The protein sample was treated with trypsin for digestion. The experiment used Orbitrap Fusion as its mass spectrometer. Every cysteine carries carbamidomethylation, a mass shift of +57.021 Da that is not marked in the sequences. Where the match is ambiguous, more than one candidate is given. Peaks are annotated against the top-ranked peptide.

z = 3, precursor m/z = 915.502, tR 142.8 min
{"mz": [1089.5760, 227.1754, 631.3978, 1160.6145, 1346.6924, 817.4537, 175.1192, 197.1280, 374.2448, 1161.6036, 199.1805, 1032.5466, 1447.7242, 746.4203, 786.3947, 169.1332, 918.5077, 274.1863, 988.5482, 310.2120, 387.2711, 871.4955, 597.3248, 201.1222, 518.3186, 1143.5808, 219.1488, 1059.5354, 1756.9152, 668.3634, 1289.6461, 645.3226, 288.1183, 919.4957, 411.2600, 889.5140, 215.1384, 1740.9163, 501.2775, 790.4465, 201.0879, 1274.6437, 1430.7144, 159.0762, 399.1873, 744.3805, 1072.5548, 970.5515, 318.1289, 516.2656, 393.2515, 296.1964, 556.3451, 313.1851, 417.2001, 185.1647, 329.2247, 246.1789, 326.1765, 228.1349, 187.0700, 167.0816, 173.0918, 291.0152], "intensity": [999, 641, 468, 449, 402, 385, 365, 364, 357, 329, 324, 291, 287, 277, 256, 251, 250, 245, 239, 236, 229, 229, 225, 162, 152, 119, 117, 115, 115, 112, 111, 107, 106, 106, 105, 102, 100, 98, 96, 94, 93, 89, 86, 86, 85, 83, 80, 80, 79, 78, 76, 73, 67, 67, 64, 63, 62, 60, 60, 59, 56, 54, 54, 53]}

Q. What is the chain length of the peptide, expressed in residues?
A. It has 26 residues.

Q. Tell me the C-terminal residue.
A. It is arginine (R).

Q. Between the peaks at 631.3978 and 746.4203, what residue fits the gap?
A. Peak-to-peak difference 115.0225; matches aspartate (D), residue mass 115.0269.

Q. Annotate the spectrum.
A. 175.1192 -> y1 +R; 274.1863 -> y2 +V; 387.2711 -> y3 +L; 518.3186 -> y4 +M; 631.3978 -> y5 +L; 746.4203 -> y6 +D; 817.4537 -> y7 +A; 918.5077 -> y8 +T; 1032.5466 -> y9 +N; 1089.5760 -> y10 +G; 1160.6145 -> y11 +A; 1289.6461 -> y12 +E; 645.3226 -> y12++; 1346.6924 -> y13 +G; 1447.7242 -> y14 +T; 1756.9152 -> y17 +PVL; 227.1754 -> b2 +LL; 374.2448 -> b3 +F; 790.4465 -> b7; 889.5140 -> b8 +V; 501.2775 -> y4-NH3; 1072.5548 -> y10-NH3; 1143.5808 -> y11-NH3; 1430.7144 -> y14-NH3; 919.4957 -> y18-H2O++; 556.3451 -> b5-H2O; 871.4955 -> b8-H2O; 970.5515 -> b9-H2O; 199.1805 -> a2; 159.0762 -> TG internal; 169.1332 -> VP-CO internal; 173.0918 -> TA internal; 187.0700 -> GE internal; 197.1280 -> VP internal; 201.0879 -> EA internal; 201.1222 -> VT internal; 215.1384 -> LT internal; 288.1183 -> TGE internal; 296.1964 -> VVP internal; 310.2120 -> PVL internal; 318.1289 -> TDT internal; 411.2600 -> PVLT internal; 417.2001 -> VTDT internal; 597.3248 -> PVLTGE internal

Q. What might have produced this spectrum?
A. LLFVTDTVVPVLTGEAGNTADLMLVR
Probability correct: 0.99

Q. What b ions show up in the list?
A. b2, b3, b7 and b8.

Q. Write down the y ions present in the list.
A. y1, y2, y3, y4, y5, y6, y7, y8, y9, y10, y11, y12, y13, y14 and y17.

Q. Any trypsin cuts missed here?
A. No.

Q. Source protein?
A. DUF306 domain-containing protein (SPO2951, Q5LP97, Ruegeria pomeroyi), residues 117 to 142.